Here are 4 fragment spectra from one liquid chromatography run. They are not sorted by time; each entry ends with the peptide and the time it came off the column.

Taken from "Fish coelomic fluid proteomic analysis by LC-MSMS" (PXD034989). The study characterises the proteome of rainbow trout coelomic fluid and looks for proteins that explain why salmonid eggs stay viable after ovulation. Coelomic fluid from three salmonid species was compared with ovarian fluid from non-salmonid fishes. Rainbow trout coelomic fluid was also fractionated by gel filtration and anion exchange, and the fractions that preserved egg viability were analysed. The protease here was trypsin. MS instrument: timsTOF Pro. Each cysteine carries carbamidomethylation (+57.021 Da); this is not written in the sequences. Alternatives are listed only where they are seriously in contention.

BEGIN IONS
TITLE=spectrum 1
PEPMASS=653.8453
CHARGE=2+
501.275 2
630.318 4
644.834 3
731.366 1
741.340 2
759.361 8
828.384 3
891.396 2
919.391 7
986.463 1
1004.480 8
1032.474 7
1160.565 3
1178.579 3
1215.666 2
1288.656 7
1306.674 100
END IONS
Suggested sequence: RASSVEECIKK, 0.99
Annotation: b5 501.28; b6 630.32; precursor-H2O^2 644.83; a7 731.37; b7 759.36; a8 891.40; b8 919.39; a9 1004.48; b9 1032.47; b10 1160.57; precursor 1306.67
RT (min): 1.5

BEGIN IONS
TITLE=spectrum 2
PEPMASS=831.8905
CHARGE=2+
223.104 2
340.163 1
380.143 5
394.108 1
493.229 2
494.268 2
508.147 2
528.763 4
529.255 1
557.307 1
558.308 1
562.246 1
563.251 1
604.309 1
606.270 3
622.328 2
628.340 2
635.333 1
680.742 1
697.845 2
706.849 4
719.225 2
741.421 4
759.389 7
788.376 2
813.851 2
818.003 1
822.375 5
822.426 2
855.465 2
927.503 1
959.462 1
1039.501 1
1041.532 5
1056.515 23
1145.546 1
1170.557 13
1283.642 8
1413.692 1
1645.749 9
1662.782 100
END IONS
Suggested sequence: SYELNPEAHQGVYR, 0.99
Annotation: a2 223.10; b3 380.14; b4 493.23; y4 494.27; y9^2 528.76; PEAHQ internal 563.25; y5 622.33; y12-H2O^2 697.85; y12^2 706.85; y6 759.39; y13^2 788.38; y8 959.46; y9-NH3 1039.50; y9 1056.52; y10 1170.56; y11 1283.64; precursor 1662.78
RT (min): 32.6

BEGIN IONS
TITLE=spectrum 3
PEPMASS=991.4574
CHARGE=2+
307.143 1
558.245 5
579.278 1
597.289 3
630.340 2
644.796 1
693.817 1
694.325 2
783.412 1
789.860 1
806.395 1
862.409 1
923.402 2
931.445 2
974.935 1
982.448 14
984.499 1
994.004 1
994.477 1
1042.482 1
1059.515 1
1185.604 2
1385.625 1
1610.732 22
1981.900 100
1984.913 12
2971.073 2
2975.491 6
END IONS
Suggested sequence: EELPQPNDQPYINHCK, 0.99
Annotation: y2 307.14; y4 558.25; b5-H2O 579.28; b5 597.29; y10^2 644.80; y14^2 862.41; b8 923.40; y7 931.45; precursor-H2O^2 982.45; y8-NH3 1042.48; y8 1059.52; y11 1385.63; y13 1610.73; precursor 1981.90
RT (min): 36.3

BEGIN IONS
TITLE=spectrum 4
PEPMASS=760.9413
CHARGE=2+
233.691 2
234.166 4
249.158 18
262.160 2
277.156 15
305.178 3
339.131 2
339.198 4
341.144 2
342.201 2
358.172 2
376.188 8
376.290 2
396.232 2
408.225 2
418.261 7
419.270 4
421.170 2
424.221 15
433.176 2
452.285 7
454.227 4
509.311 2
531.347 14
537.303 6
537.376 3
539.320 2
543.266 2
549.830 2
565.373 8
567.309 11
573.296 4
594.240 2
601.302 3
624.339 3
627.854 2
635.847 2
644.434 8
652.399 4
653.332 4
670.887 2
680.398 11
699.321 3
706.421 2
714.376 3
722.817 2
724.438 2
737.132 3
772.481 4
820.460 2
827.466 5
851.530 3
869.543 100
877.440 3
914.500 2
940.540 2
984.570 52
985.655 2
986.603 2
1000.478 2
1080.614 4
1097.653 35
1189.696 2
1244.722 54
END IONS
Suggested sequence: YIFIDPQIILSAK, 0.99
Annotation: a2 249.16; b2 277.16; y3 305.18; PQI internal 339.20; DPQ internal 341.14; a3 396.23; y4 418.26; b3 424.22; PQII internal 452.29; IDPQ internal 454.23; a4 509.31; y5 531.35; b4 537.30; y6 644.43; PQIILS internal 652.40; y12-NH3^2 670.89; y7 772.48; y8-H2O 851.53; y8 869.54; b7 877.44; y9 984.57; y10-NH3 1080.61; y10 1097.65; y11 1244.72
RT (min): 92.7